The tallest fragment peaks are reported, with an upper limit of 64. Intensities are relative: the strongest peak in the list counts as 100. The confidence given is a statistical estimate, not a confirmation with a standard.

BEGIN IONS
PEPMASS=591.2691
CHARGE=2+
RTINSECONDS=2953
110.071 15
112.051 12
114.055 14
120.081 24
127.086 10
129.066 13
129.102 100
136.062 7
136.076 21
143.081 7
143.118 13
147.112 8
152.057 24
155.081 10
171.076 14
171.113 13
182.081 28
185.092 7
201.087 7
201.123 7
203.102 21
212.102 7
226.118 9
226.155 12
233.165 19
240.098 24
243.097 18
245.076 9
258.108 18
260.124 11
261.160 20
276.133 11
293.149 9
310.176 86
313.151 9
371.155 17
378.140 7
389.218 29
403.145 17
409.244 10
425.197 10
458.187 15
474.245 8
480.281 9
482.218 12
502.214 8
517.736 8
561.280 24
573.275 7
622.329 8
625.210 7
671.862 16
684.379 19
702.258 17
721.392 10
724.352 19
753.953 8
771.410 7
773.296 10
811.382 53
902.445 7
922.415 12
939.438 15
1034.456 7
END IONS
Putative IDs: {"[Acetyl]-AEQSDEAVKY": "99%"}
PTMs: acetylation on the N-terminus
Elemental formula: C50H76N12O21
Monoisotopic mass: 1180.5248 Da
Explained intensity: 36%
Bond coverage: 8 of 9
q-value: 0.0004
Neutral mass: 1180.524 Da
Order not shown by the fragments: D5-E6
Assigned peaks:
m/z 114.055: b_1
m/z 136.076: Imm-Y
m/z 182.081: y_1
m/z 243.097: b_2
m/z 293.149: y_2-NH3
m/z 310.176: y_2
m/z 371.155: b_3
m/z 403.145: SDEA internal
m/z 409.244: y_3
m/z 458.187: b_4
m/z 480.281: y_4
m/z 702.258: b_6
m/z 724.352: y_6
m/z 773.296: b_7
m/z 811.382: y_7
m/z 922.415: y_8-NH3
m/z 939.438: y_8

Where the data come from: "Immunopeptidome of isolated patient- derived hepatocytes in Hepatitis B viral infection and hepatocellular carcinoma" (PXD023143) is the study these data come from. The sample under study is from Homo sapiens. The analysis was done without digesting the sample with a protease. The instrument was Orbitrap Fusion Lumos, and the fragmentation method was HCD.